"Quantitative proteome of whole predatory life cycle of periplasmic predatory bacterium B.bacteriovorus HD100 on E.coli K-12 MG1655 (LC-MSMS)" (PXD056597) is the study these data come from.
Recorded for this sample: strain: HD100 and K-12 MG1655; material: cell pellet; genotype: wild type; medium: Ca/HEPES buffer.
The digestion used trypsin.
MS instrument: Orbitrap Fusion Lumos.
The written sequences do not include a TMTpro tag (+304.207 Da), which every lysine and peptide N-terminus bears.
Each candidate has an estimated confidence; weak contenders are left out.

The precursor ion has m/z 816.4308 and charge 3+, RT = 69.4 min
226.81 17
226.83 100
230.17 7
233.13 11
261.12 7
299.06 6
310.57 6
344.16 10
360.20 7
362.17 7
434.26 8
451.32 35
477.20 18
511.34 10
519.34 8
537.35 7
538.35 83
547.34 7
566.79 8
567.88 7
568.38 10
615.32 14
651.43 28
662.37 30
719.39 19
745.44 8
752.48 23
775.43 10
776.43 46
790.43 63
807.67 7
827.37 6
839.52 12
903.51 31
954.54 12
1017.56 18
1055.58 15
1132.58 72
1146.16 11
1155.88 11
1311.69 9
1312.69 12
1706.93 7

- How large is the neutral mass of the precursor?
  2446.271 Da, obtained as 3 × (m/z − 1.00728).

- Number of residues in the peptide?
  17 amino acid residues.

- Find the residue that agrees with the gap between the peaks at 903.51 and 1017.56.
  The step is 114.05; asparagine (N) has residue mass 114.04 and matches it.

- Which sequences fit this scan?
  EIDGALNDPYTDSTLSK
Conf.: almost certain, 99%

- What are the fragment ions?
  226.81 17 unknown
226.83 100 unknown
230.17 7 unknown
233.13 11 PY-CO internal
261.12 7 PY internal
299.06 6 unknown
310.57 6 unknown
344.16 10 PYT-H2O internal
360.20 7 unknown
362.17 7 PYT internal
434.26 8 b1
451.32 35 y1
477.20 18 DPYT internal
511.34 10 unknown
519.34 8 a2
537.35 7 unknown
538.35 83 y2
547.34 7 b2
566.79 8 unknown
567.88 7 unknown
568.38 10 unknown
615.32 14 unknown
651.43 28 y3
662.37 30 b3
719.39 19 b4
745.44 8 unknown
752.48 23 y4
775.43 10 unknown
776.43 46 unknown
790.43 63 b5
807.67 7 unknown
827.37 6 unknown
839.52 12 y5
903.51 31 b6
954.54 12 y6
1017.56 18 b7
1055.58 15 y7
1132.58 72 b8
1146.16 11 unknown
1155.88 11 unknown
1311.69 9 unknown
1312.69 12 unknown
1706.93 7 unknown